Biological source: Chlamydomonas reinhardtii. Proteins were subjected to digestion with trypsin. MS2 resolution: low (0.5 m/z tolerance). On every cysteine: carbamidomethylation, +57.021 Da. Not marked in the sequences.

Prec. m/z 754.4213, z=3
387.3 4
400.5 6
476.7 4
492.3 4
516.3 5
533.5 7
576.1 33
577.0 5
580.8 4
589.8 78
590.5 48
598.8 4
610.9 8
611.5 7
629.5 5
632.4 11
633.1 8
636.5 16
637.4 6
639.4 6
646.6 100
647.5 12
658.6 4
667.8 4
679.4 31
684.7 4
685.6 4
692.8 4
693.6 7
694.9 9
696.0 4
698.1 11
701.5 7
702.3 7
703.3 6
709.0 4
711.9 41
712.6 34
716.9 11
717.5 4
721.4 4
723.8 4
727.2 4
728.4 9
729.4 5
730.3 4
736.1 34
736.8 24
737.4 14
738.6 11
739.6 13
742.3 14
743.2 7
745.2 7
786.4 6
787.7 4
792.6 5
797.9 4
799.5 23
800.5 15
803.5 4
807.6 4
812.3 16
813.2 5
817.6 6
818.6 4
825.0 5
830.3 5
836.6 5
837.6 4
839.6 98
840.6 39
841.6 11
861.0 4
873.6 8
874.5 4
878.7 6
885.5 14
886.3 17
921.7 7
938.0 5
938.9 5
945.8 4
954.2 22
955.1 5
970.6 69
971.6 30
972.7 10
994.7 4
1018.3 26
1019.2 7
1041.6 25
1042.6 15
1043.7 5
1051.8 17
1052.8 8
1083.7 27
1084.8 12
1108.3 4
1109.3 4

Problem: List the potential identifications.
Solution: LLGAHFFSPAHIMPLLEIVR
Probability: 0.99

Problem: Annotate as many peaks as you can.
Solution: 387.3 is y3, 492.3 is b5, 516.3 is y4, 589.8 is b11(2+), 610.9 is y10(2+), 629.5 is y5, 636.5 is y16(3+), 639.4 is b6, 646.6 is y11(2+) or b12(2+), 679.4 is y18(3+), 694.9 is y12(2+), 711.9 is b13(2+), 716.9 is y19(3+), 786.4 is b7, 812.3 is y14(2+), 839.6 is y7, 840.6 is y7 iso1, 885.5 is y15(2+), 954.2 is y16(2+), 970.6 is y8, 971.6 is y8 iso1, 1018.3 is y18(2+), 1041.6 is b10, 1042.6 is b10 iso1, 1083.7 is y9, 1084.8 is y9 iso1